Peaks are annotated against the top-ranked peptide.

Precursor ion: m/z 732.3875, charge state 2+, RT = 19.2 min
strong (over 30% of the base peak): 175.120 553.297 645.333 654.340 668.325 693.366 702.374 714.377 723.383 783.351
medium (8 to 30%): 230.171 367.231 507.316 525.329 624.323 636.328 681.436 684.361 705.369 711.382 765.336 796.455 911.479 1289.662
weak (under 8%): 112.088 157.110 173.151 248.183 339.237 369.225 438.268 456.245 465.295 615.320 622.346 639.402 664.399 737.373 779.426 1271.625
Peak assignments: 175.120 [y1] | 525.329 [y4] | 681.436 [y5] | 796.455 [y6] | 911.479 [y7] | 456.245 [y7 2+] | 367.231 [b1] | 438.268 [b2] | 553.297 [b3] | 668.325 [b4] | 783.351 [b5] | 1289.662 [b9] | 645.333 [b9 2+] | 157.110 [y1-H2O] | 507.316 [y4-H2O] | 664.399 [y5-NH3] | 779.426 [y6-NH3] | 765.336 [b5-H2O] | 636.328 [b9-H2O 2+] | 339.237 [a1] | 723.383 [parent-H2O 2+] | 112.088 [imm. R-NH3] | 230.171 [intact tag]
Putative peptide: (tmt)-HADDDRPPRR, very strong, 99%
PTMs: a TMT 6/10/11-plex tag on the N-terminus
Monoisotopic mass: 1462.7592 Da
Mass error: +0.8 ppm
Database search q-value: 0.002
Precursor neutral mass: 1462.760 Da
Stretches of unproven order: P7-R9

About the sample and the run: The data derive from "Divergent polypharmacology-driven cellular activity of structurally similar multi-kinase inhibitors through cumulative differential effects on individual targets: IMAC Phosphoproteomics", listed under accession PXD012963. The specimen is from Homo sapiens. Recorded for this sample: strain: NCI-H1155; material: cells; health: lung cancer cell line; dose: 1 µM; time: 3 h; extract: IMAC phosphopeptide enrichment; tmt channels: DMSO vehicle, foretinib, cabozantinib (duplicates each). Proteolysis: trypsin. Instrument used: Q Exactive.